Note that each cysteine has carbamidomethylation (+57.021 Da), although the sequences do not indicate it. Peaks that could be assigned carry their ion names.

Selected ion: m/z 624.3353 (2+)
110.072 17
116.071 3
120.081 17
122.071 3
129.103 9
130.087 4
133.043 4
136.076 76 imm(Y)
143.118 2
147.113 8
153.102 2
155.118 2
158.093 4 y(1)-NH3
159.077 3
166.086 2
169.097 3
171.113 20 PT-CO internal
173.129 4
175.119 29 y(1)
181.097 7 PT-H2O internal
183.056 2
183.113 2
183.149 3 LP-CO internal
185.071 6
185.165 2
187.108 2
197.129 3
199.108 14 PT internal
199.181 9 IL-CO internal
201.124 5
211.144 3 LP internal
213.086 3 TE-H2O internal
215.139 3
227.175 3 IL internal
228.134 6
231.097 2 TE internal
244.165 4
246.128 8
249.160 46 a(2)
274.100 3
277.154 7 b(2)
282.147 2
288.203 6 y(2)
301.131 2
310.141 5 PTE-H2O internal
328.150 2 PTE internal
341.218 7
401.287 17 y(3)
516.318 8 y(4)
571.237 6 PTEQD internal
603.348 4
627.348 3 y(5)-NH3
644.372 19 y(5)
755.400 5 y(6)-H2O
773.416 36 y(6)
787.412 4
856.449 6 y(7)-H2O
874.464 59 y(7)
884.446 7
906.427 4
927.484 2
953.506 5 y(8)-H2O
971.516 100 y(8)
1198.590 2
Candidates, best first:
1. YLPTEQDILR | 99%
Monoisotopic mass: 1246.6558 Da
Cleavages seen: 8 of 9
Specificity: one end was not made by the enzyme

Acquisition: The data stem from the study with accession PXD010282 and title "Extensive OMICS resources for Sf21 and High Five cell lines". Species listed for the study: Spodoptera frugiperda and Trichoplusia ni. Sample details: strain: Sf21; material: cells; extract: tryptic peptides, high pH reversed-phase prefractionated; method: MaxQuant Andromeda peak list, HCD FTMS. Peptides were generated by digestion with trypsin. Where isotope peaks gave a fragment's charge, it was converted to its singly charged m/z.